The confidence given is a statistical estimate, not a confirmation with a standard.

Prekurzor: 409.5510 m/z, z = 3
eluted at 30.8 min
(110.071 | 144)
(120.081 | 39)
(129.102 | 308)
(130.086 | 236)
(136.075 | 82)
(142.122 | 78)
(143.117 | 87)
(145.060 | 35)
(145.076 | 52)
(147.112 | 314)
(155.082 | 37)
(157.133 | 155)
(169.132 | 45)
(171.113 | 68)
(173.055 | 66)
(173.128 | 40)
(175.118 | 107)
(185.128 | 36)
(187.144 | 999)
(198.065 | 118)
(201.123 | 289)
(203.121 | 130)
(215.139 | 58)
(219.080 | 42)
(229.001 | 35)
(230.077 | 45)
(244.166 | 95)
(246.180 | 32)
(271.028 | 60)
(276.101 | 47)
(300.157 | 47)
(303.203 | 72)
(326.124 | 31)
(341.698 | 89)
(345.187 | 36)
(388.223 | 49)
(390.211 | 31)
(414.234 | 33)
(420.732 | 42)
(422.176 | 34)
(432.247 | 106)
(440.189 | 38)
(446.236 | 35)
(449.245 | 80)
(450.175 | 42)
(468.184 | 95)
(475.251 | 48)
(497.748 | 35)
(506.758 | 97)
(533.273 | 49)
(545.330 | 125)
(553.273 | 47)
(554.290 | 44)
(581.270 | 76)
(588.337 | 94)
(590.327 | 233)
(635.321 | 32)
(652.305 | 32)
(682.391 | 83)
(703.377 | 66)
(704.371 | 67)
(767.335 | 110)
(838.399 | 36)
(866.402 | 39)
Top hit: TIDGGTHIEGVK, near certain
Precursor mass error: +0.7 ppm; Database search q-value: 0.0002
Labelled peaks: 187.144 [a2] | 147.112 [y1] | 129.102 [y1-H2O] | 130.086 [y1-NH3] | 110.071 [imm H] | 545.330 [y5] | 432.247 [y4] | 506.758 [y10^2+] | 341.698 [y6^2+] | 682.391 [y6] | 449.245 [y9^2+] | 303.203 [y3] | 173.055 [int DG] | 215.139 [b2] | 300.157 [int IEG] | 230.077 [int DGG] | 554.290 [y11-H2O^2+] | 420.732 [y8^2+] | 497.748 [y10-H2O^2+] | 145.060 [int DG-CO] | 414.234 [y4-H2O] | 246.180 [y2]

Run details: Sample: Arabidopsis thaliana. Two-week-old PRR9:PRR9-GFP seedlings, 5 h blue light; GFP-Trap immunoprecipitation, on-bead trypsin digestion; 20 cm EASY-Spray C18 nanoLC, 75 min gradient; Orbitrap Fusion Lumos DDA with HCD; Proteome Discoverer 2.4 with phosphorylation as variable modification. Sample details: genotype: PRR9:PRR9-GFP transgenic; material: seedlings; treatment: blue light 40 µmol m-2 s-1; time: 5 h blue light from ZT0 (ZT5); medium: MS medium with 3% sucrose; extract: GFP-Trap immunoprecipitation of PRR9-GFP, on-bead trypsin digest. Enzymatic digestion was performed using trypsin. Spectra from Orbitrap Fusion Lumos, fragmentation method HCD.